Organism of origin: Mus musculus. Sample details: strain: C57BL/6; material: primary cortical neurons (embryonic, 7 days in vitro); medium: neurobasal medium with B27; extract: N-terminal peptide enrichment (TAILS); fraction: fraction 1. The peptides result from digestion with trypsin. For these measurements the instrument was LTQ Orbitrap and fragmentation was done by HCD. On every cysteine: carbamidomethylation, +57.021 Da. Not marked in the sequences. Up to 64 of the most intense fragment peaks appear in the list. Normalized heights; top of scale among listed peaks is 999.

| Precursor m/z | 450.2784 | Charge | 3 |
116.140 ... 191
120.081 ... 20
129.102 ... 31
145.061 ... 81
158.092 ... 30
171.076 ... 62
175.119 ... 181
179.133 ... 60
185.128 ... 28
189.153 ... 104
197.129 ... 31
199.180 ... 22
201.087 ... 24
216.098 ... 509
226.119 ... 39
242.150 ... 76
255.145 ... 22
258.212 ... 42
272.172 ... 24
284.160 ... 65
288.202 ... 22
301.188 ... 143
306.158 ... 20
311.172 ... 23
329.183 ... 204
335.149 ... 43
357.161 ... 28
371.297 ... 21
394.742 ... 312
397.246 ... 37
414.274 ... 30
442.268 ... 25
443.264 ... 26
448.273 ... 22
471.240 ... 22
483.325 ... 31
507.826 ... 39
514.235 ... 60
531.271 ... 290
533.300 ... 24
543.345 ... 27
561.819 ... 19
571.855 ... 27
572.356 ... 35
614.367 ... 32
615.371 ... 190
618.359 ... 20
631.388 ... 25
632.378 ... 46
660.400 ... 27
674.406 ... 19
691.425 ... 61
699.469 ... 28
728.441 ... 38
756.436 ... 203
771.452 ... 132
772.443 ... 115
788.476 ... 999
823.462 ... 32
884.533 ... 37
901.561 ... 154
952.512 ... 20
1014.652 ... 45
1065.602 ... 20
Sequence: [+32.0564]-SSGALLPK[+32.0564]PQMR
P(correct): 0.90
Molecular formula: C59H97[2H]8N17O16S | Calculated mass: 1347.8148 Da | Precursor mass error: -1.1 ppm | Bond coverage: 10 of 11 | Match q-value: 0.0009 | Protein's organism: Mus musculus | Measured neutral mass: 1347.813 Da | Order not shown by the fragments: P9-Q10
Peaks accounted for: int(SG) at 145.061; y1-NH3 at 158.092; y1 at 175.119; a2 at 179.133; int(AL) at 185.128; int(SGA) at 216.098; int(PQ) at 226.119; int(GAL) at 242.150; int(PK[+32.0564]) at 258.212; y2 at 306.158; int(SGAL) at 329.183; int(PQM) at 357.161; int(LPK[+32.0564]) at 371.297; y6 2+ at 394.742; b5 at 448.273; int(PK[+32.0564]PQ) at 483.325; y8 2+ at 507.826; y4 at 531.271; y9 2+ at 543.345; y10 2+ at 571.855; y10 2+ iso1 at 572.356; int(PK[+32.0564]PQM) at 614.367; y11 2+ at 615.371; y5 at 691.425; y6-NH3 at 771.452; y6 at 788.476; y7-NH3 at 884.533; y7 at 901.561; y8 at 1014.652